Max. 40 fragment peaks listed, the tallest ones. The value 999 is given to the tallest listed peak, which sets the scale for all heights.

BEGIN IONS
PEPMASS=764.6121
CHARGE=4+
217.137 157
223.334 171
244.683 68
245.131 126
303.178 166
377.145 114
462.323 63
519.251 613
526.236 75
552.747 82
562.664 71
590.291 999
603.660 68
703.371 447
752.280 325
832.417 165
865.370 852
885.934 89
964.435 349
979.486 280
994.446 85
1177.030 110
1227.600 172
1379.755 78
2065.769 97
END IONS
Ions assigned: 303.178 = y2; 519.251 = y4; 590.291 = y5; 703.371 = y6; 832.417 = y7; 979.486 = y8; 1227.600 = y10; 885.934 = y15^2+; 752.280 = b7; 865.370 = b8; 964.435 = b9; 526.236 = b10^2+; 1177.030 = b21^2+; 552.747 = b11-H2O^2+
Peptide: PSAHDEDLVSAYANTEKTFFELASEQR (fairly high)
Elemental formula: C133H199N35O48
Precursor mass error: -0.5 ppm
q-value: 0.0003
Organism: Nitrososphaera viennensis
Observed mass: 3054.419 Da

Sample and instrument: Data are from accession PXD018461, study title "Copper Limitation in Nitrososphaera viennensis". The biological source of the sample is Nitrososphaera viennensis EN76. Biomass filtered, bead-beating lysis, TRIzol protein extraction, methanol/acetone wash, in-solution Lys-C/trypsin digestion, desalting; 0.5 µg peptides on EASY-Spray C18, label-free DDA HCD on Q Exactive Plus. Experimental condition: strain: EN76; material: cells; treatment: copper limitation (TETA chelator); time: 13 days; extract: TRIzol protein extract. Peptides were produced with trypsin as the protease. Note that the instrument was Q Exactive Plus. Fragments with a clear isotope pattern were recalculated as singly charged ions.